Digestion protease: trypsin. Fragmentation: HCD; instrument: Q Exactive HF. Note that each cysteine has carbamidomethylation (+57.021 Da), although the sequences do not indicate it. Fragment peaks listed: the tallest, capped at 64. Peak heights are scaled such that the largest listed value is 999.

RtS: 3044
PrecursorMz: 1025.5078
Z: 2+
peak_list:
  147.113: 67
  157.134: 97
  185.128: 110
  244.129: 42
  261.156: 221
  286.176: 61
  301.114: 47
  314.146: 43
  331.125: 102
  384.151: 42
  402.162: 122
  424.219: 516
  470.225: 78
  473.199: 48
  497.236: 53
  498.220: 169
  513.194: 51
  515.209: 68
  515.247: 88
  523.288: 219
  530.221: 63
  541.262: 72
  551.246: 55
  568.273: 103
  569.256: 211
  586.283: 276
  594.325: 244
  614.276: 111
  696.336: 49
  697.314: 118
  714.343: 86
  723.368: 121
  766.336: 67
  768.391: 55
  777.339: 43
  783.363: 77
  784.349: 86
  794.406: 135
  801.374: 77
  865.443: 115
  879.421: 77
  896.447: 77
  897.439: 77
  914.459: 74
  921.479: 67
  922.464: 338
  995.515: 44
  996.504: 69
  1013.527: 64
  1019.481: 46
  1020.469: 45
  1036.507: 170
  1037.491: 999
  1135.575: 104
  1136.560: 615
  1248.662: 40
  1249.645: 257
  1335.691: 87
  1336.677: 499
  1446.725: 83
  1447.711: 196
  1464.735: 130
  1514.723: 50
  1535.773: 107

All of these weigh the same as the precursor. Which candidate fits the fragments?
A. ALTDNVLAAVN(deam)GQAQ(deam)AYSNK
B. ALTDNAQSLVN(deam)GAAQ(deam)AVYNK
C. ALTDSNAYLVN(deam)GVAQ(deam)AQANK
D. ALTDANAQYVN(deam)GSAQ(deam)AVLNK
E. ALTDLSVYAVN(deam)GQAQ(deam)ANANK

B; ALTDNAQSLVN(deam)GAAQ(deam)AVYNK. Matched b and y ions stand at 7 for A, 24 for B, 4 for C, 6 for D and 4 for E.

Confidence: 0.99
What each peak is:
m/z 147.113: y1
m/z 261.156: y2
m/z 424.219: y3
m/z 523.288: y4
m/z 594.325: y5
m/z 723.368: y6
m/z 794.406: y7
m/z 865.443: y8
m/z 922.464: y9
m/z 1037.491: y10
m/z 1136.560: y11
m/z 1249.645: y12
m/z 1336.677: y13
m/z 1464.735: y14
m/z 1535.773: y15
m/z 768.391: y15++
m/z 185.128: b2
m/z 286.176: b3
m/z 515.247: b5
m/z 586.283: b6
m/z 714.343: b7
m/z 801.374: b8
m/z 914.459: b9
m/z 1013.527: b10
m/z 244.129: y2-NH3
m/z 1020.469: y10-NH3
m/z 1446.725: y14-H2O
m/z 1447.711: y14-NH3
m/z 497.236: b5-H2O
m/z 498.220: b5-NH3
m/z 568.273: b6-H2O
m/z 569.256: b6-NH3
m/z 696.336: b7-H2O
m/z 697.314: b7-NH3
m/z 783.363: b8-H2O
m/z 784.349: b8-NH3
m/z 896.447: b9-H2O
m/z 897.439: b9-NH3
m/z 995.515: b10-H2O
m/z 996.504: b10-NH3
m/z 157.134: a2
m/z 301.114: int. DNA
m/z 314.146: int. NAQ
m/z 331.125: int. TDN
m/z 402.162: int. TDNA